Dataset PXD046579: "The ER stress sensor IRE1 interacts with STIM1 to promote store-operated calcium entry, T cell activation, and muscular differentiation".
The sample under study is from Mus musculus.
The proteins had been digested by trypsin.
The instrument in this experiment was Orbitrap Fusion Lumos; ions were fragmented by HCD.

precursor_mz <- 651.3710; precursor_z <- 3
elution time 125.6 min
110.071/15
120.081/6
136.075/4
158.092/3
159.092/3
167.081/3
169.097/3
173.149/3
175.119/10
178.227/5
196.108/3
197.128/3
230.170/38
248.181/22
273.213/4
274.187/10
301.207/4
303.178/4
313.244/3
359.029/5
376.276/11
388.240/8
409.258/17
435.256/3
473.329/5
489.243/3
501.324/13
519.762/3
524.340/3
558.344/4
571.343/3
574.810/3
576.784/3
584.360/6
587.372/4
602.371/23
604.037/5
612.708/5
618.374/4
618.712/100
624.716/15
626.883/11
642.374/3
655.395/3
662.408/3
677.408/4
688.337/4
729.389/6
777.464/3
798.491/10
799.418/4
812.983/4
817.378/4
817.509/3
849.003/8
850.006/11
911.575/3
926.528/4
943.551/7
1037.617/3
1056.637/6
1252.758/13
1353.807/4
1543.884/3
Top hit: [+229.1629]-ASITPVLGS[+79.9663]PSTK[+229.1629]R
ID confidence: high, 99%
Theoretical neutral mass: 1951.0909 Da | Mass error: +0.1 ppm | Explained intensity: 59% | From protein: Protein FAM13B (Fam13b, Q8K2H3) | Position in protein: 688-701 | Protein's organism: Mus musculus | Measured neutral mass: 1951.091 Da | Order taken from the database: P5-V6, G8-S9, P10-K13
What each peak is:
175.119: y1
817.509: y5
409.258: y5^2
301.207: b1
388.240: b2
501.324: b3
602.371: b4
798.491: b6
911.575: b7
158.092: y1-17
943.551: y7-98
1056.637: y8-98
1252.758: y10-98
626.883: y10-98^2
1353.807: y11-98
677.408: y11-98^2
777.464: y13-98^2
584.360: b4-18
1037.617: b9-98
273.213: a1
473.329: a3
618.712: precursor-98^3
197.128: internal PV
230.170: intact tag